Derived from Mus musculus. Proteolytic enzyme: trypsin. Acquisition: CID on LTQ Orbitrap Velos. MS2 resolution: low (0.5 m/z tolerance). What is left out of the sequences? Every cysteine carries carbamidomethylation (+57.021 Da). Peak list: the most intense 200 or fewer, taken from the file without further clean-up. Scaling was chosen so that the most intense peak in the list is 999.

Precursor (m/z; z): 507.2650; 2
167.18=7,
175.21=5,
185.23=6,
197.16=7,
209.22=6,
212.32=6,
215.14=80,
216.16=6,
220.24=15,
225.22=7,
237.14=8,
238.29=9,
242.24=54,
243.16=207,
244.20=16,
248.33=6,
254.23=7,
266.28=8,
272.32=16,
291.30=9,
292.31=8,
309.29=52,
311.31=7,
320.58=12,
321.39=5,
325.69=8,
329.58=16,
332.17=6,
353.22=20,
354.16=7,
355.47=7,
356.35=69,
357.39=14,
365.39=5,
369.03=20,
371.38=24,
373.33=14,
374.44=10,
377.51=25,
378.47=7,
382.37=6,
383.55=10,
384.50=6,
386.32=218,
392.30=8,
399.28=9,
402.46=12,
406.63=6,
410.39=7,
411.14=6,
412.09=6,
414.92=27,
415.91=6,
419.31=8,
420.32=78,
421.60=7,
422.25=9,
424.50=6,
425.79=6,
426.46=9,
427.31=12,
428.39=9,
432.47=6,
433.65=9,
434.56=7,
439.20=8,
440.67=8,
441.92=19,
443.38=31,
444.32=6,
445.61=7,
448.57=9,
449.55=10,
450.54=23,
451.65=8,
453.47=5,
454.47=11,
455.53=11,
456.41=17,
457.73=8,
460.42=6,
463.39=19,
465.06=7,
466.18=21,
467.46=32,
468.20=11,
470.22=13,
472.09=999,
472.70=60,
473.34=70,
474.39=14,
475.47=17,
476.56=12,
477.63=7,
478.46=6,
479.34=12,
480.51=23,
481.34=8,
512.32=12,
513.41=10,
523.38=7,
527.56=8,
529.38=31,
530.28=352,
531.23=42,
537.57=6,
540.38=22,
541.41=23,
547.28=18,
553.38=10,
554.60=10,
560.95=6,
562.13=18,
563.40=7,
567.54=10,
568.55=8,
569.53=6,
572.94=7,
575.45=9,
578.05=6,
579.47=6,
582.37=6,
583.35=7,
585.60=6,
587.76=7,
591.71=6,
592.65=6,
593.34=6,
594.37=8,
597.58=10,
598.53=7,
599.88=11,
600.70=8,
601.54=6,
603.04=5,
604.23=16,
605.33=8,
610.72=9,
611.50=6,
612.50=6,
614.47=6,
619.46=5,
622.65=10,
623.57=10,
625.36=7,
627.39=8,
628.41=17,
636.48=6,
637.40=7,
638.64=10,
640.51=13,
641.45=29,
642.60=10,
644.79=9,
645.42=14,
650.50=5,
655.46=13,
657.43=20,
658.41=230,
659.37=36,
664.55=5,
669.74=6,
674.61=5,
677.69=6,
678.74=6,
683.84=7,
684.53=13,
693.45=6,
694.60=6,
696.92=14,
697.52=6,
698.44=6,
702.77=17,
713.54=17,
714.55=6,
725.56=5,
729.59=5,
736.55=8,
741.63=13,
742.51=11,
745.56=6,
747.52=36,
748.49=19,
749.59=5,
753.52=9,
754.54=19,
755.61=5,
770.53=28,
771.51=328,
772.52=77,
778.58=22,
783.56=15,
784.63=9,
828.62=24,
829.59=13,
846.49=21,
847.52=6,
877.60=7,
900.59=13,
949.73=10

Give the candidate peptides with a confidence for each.
LELQGSNSR(+10.01) - 0.99

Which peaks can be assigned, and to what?
530.28 = y5, 771.51 = y7, 658.41 = y6, 386.32 = y3, 243.16 = b2, 215.14 = a2, 772.52 = y7 13C, 473.34 = y4, 356.35 = b3, 531.23 = y5 13C, 659.37 = y6 13C, 467.46 = b4-NH3, 641.45 = y6-NH3, 541.41 = b5, 474.39 = y4 13C, 357.39 = b3 13C, 642.60 = y6-NH3 13C

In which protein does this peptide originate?
Nucleolin (Ncl, P09405), residues 556 to 564.

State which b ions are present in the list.
b2, b3 and b5.